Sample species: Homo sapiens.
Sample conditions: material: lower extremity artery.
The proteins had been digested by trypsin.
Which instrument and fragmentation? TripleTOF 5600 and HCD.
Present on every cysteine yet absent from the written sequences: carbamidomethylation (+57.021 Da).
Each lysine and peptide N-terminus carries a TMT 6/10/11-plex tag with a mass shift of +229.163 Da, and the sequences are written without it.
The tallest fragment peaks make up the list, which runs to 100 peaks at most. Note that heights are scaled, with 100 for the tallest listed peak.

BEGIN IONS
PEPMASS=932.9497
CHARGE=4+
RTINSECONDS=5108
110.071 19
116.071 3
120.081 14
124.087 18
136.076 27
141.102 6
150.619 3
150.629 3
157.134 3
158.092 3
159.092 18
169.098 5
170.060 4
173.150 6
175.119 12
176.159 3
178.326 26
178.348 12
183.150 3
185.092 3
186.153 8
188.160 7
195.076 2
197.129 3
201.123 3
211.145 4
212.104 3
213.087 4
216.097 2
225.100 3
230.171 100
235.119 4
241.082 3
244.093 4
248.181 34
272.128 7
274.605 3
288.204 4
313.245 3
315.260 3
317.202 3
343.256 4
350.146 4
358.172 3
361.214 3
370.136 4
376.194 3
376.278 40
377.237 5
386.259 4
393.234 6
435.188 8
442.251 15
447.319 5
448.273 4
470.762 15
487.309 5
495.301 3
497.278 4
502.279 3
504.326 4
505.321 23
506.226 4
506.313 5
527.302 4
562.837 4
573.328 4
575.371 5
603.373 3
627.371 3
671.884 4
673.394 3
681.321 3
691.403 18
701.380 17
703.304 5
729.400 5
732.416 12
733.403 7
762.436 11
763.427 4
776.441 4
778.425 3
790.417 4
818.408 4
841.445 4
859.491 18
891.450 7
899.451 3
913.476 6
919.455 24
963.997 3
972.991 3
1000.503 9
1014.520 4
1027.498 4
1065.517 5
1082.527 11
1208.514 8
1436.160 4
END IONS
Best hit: FAGGGGGGEYMEQEEDWDRDLLLDPAWEK (good, 90%)
Modified residues: only the fixed ones | Error: +5.1 ppm | Explained intensity: 42% | Cleavages seen: 11 of 28 | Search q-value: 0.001 | Observed mass: 3727.770 Da
Fragment ions:
120.081: F immonium
136.076: Y immonium
159.092: W immonium
230.171: tag ion
244.093: internal GGE
376.278: y1
377.237: b1
448.273: b2
487.309: y2-H2O
505.321: y2
673.394: y3-H2O
691.403: y3
762.436: y4
790.417: b8
841.445: y12-H2O²⁺
859.491: y5
919.455: b9
1082.527: b10
1208.514: b20²⁺